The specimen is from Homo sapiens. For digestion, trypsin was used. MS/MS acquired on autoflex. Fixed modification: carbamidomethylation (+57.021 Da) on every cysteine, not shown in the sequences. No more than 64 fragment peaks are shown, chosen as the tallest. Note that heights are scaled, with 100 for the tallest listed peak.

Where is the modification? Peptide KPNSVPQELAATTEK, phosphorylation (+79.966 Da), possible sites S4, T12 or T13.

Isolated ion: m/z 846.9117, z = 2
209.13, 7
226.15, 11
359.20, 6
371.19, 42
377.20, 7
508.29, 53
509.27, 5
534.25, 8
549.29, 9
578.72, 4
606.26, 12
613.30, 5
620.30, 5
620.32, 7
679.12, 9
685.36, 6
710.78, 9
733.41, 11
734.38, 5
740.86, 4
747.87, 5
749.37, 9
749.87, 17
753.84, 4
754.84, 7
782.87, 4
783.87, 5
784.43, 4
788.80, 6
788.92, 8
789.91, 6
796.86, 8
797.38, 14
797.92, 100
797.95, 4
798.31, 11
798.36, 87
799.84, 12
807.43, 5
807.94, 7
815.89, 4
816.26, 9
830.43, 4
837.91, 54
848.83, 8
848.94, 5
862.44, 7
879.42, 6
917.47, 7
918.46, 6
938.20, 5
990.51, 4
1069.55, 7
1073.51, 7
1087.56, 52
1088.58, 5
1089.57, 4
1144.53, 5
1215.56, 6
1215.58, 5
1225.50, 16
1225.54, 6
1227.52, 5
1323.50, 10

Looking at y5 at 549.29, b5 at 606.26 and y10 at 1087.56, the match is with S4, not with T12. Looking at y5 at 549.29, b5 at 606.26 and y10 at 1087.56, the match is with S4, not with T13. The modification is placed on S4, which gives KPNS[Phospho]VPQELAATTEK.

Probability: 99%
Assigned peaks:
b2-NH3	209.13
b2	226.15
QEL internal	371.19
y3	377.20
b5-H3PO4	508.29
y5	549.29
b5	606.26
y6	620.32
y13-H3PO4++	685.36
y7	733.41
y14++	782.87
precursor-H3PO4++	797.92
precursor-H2O++	837.91
y8	862.44
y9	990.51
y10-H2O	1069.55
b9	1073.51
y10	1087.56
b10	1144.53
b11	1215.58